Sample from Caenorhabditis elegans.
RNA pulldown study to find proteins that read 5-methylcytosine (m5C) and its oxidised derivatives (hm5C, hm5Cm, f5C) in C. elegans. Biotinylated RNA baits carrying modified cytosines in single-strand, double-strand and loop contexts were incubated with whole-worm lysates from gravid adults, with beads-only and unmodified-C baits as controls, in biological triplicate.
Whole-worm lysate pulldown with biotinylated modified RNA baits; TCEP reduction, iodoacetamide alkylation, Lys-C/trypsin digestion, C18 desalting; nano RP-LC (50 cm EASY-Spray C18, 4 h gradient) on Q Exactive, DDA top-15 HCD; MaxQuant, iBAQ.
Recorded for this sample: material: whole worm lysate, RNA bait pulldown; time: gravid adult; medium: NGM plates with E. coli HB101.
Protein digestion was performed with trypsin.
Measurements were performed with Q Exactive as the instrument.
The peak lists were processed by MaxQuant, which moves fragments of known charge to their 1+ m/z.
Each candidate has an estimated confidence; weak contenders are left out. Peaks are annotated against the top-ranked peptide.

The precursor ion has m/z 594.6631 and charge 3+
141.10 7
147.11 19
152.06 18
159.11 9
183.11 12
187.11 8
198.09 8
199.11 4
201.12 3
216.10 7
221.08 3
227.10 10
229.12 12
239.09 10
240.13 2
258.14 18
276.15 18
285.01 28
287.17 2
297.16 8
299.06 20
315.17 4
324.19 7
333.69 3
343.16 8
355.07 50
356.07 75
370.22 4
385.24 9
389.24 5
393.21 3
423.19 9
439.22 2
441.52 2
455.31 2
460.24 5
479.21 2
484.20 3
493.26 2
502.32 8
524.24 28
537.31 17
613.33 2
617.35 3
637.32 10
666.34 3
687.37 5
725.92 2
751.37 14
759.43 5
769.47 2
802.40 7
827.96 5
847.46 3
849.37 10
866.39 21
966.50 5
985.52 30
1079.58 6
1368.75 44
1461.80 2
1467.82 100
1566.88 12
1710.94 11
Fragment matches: 147.11 = y1 | 276.15 = y2 | 389.24 = y3 | 502.32 = y4 | 617.35 = y5 | 759.43 = y7 | 985.52 = y9 | 493.26 = y9(2+) | 1368.75 = y12 | 1467.82 = y13 | 1566.88 = y14 | 1710.94 = y16 | 216.10 = b3 | 315.17 = b4 | 258.14 = y2-18 | 847.46 = y16-17(2+) | 198.09 = b3-18 | 297.16 = b4-18 | 333.69 = b7-18(2+) | 287.17 = a4 | 370.22 = internal VNR
Match: AGSVVNRIPEAADLLEK
Reliability: secure
PTMs: none; Molecular formula: C77H132N22O26; Monoisotopic mass: 1780.9683 Da; Precursor mass error: -0.5 ppm; Share of listed intensity explained: 40%; From protein: Bifunctional glyoxylate cycle protein (icl-1, Q10663); Position in protein: 928-944; Species: Caenorhabditis elegans